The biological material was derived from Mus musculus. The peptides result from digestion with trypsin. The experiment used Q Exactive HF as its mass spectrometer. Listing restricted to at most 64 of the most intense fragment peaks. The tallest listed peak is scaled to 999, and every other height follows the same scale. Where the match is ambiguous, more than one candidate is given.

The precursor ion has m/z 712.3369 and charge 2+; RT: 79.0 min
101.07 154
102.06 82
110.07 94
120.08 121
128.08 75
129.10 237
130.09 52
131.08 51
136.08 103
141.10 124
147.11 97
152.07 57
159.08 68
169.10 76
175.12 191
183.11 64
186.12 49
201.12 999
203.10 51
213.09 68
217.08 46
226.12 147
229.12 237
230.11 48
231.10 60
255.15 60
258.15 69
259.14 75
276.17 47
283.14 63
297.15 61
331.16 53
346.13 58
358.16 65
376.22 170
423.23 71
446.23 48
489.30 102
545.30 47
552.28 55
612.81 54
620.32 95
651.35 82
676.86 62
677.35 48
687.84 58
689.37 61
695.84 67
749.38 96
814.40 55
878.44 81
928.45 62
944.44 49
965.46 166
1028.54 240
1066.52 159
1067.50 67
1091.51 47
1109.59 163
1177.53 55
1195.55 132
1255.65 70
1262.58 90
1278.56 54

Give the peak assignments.
147.11 y1 +K; 376.22 y3 +TQ; 489.30 y4 +L; 749.38 y6 +EM; 878.44 y7 +E; 965.46 y8 +S; 1066.52 y9 +T; 1195.55 y10 +E; 229.12 b2 +DI; 358.16 b3 +E; 129.10 y1-H2O; 130.09 y1-NH3; 258.15 y2-NH3; 1177.53 y10-H2O; 201.12 a2; 346.13 internal-SEE; 101.07 immonium Q; 102.06 immonium E

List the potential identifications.
DIETSEEMLTQK (firm, 99%)

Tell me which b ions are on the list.
b2 and b3.

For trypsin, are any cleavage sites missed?
None present.

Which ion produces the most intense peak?
The ion a2 accounts for m/z 201.12: the first 2 residues (DI), charge 1+, minus CO.

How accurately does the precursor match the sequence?
Against the calculated m/z of 712.3347, the error is +3.1 ppm.